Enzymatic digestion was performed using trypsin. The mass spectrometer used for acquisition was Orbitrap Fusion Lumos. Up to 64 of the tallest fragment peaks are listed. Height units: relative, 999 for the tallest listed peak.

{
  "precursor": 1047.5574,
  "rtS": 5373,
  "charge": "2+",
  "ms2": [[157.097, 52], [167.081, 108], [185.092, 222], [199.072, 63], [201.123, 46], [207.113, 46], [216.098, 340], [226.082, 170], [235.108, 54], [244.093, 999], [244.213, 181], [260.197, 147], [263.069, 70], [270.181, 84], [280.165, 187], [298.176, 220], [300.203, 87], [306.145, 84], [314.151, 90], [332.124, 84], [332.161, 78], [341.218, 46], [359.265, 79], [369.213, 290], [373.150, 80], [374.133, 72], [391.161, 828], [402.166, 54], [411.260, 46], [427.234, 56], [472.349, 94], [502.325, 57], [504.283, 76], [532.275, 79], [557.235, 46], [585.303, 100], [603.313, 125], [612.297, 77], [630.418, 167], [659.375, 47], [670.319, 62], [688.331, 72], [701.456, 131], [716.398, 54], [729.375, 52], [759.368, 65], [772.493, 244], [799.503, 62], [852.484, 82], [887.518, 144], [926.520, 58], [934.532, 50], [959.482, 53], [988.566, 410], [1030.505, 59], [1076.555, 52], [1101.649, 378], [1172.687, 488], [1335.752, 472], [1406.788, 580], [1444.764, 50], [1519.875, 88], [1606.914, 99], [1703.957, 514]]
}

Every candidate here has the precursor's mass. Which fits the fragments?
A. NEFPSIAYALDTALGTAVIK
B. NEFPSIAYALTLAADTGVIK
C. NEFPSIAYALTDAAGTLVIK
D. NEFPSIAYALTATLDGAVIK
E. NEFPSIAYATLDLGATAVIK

Best fit: C
How many b and y ions match? 17 for A, 16 for B, 20 for C, 16 for D and 16 for E.

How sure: 99%
Peaks accounted for: 157.097 is int(PS-CO), 167.081 is int(PS-H2O), 185.092 is int(PS), 201.123 is int(SI), 207.113 is int(AY-CO), 216.098 is a2, 226.082 is b2-H2O, 235.108 is int(AY), 244.093 is b2, 260.197 is y2, 280.165 is int(PSI-H2O), 298.176 is int(PSI), 306.145 is int(AYA), 314.151 is int(FPS-H2O), 332.161 is int(FPS), 359.265 is y3, 369.213 is int(PSIA), 373.150 is b3-H2O, 374.133 is b3-NH3, 391.161 is b3, 472.349 is y4, 532.275 is int(PSIAY), 557.235 is b5-H2O, 603.313 is int(PSIAYA), 630.418 is y6, 659.375 is y13-H2O++, 670.319 is b6-H2O, 688.331 is b6, 701.456 is y7, 759.368 is b7, 772.493 is y8, 852.484 is y17++, 887.518 is y9, 988.566 is y10, 1101.649 is y11, 1172.687 is y12, 1335.752 is y13, 1406.788 is y14, 1519.875 is y15, 1606.914 is y16, 1703.957 is y17